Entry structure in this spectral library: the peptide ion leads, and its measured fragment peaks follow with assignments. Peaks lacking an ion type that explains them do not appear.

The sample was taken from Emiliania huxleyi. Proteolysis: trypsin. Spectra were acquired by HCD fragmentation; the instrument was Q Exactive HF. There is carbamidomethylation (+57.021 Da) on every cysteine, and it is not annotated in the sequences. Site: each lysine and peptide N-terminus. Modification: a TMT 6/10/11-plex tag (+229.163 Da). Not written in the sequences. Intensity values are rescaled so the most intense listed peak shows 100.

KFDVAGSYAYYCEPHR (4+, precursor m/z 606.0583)
110.07 = 6 <immonium H>
133.04 = 3 <immonium C(cam)>
136.08 = 100 <immonium Y>
158.09 = 3 <y1-NH3>
175.12 = 25 <y1>
230.17 = 14 <intact tag>
235.12 = 11 <int PH>
312.18 = 3 <y2>
392.20 = 4 <y3-NH3>
409.23 = 24 <y3>
425.27 = 57 <b3++>
474.80 = 10 <b4++>
510.32 = 10 <b5++>
520.26 = 3 <y4-H2O>
538.27 = 3 <y4>
538.83 = 16 <b6++>
573.34 = 23 <b7-H2O++>
582.35 = 26 <b7++>
654.87 = 9 <b8-H2O++>
663.88 = 10 <b8++>
698.30 = 10 <y5>
699.40 = 7 <b9++>
849.52 = 2 <b3>
861.37 = 6 <y6>
Confidence in the match: 0.99

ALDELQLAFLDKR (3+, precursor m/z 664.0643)
120.08 = 45 <immonium F>
158.09 = 6 <y1-NH3>
175.12 = 24 <y1>
230.17 = 100 <intact tag>
266.69 = 47 <y2++>
273.21 = 9 <a1>
301.21 = 15 <b1>
414.29 = 12 <b2>
529.32 = 21 <b3>
532.38 = 13 <y2>
658.36 = 20 <b4>
771.45 = 8 <b5>
899.50 = 12 <b6>
Confidence in the match: 0.99

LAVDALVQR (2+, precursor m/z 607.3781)
112.09 = 4 <immonium R-NH3>
158.09 = 10 <y1-NH3>
175.12 = 46 <y1>
228.13 = 7 <int VQ>
230.17 = 100 <intact tag>
286.14 = 5 <int AVD>
286.15 = 11 <y2-NH3>
300.16 = 4 <int DAL>
315.26 = 19 <a1>
343.25 = 24 <b1>
414.29 = 22 <b2>
513.36 = 9 <b3>
586.37 = 41 <y5>
628.39 = 36 <b4>
699.42 = 19 <b5>
812.51 = 11 <b6>
871.50 = 7 <y8>
Confidence in the match: 0.99

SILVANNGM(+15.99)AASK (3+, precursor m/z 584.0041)
230.17 = 100 <intact tag>
317.20 = 10 <b1>
376.28 = 44 <y1>
430.29 = 13 <b2>
463.31 = 28 <y2>
534.35 = 13 <y3>
543.37 = 26 <b3>
605.38 = 11 <y4>
642.44 = 23 <b4>
713.48 = 6 <b5>
Confidence in the match: 0.99